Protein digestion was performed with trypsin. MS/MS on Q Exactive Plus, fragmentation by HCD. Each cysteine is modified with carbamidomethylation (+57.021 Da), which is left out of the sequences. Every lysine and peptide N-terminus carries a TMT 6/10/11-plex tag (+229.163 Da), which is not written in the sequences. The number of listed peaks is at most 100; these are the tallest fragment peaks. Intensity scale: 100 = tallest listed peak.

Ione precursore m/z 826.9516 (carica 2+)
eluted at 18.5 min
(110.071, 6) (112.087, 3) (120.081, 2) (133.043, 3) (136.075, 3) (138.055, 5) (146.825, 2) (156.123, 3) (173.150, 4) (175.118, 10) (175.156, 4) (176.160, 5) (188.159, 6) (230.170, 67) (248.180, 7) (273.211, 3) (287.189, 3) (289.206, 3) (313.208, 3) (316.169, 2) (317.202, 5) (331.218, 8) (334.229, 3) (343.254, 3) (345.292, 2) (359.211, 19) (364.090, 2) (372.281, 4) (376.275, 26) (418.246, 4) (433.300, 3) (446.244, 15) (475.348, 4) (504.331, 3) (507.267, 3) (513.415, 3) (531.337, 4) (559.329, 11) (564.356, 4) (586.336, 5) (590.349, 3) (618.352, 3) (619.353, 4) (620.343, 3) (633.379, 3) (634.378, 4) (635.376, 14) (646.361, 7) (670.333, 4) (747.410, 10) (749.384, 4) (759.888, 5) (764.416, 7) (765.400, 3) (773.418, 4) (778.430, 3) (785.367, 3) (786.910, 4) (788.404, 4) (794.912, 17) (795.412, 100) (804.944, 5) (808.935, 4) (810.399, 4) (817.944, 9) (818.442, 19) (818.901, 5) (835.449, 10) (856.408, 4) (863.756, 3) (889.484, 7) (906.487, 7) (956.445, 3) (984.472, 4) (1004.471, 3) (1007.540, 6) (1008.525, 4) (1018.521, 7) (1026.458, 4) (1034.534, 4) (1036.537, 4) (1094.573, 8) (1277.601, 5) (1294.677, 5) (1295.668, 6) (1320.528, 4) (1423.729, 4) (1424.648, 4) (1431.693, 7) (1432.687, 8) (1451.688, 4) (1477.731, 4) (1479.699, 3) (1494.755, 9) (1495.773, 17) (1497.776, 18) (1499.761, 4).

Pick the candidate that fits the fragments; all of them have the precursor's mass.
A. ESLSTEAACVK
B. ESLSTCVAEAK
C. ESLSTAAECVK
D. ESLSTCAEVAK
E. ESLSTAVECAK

Choice C (ESLSTAAECVK). b and y ions matched: 14 for A, 11 for B, 18 for C, 11 for D and 13 for E.

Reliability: 99%
Labelled peaks: 376.28 = y1 | 475.35 = y2 | 635.38 = y3 | 764.42 = y4 | 835.45 = y5 | 906.49 = y6 | 1007.54 = y7 | 1094.57 = y8 | 1294.68 = y10 | 359.21 = b1 | 446.24 = b2 | 559.33 = b3 | 646.36 = b4 | 747.41 = b5 | 818.44 = b6 | 889.48 = b7 | 1018.52 = b8 | 1277.60 = b10 | 618.35 = y3-NH3 | 331.22 = a1 | 418.25 = a2 | 531.34 = a3 | 817.94 = precursor-H2O++ | 133.04 = imm(C(cam)) | 230.17 = intact tag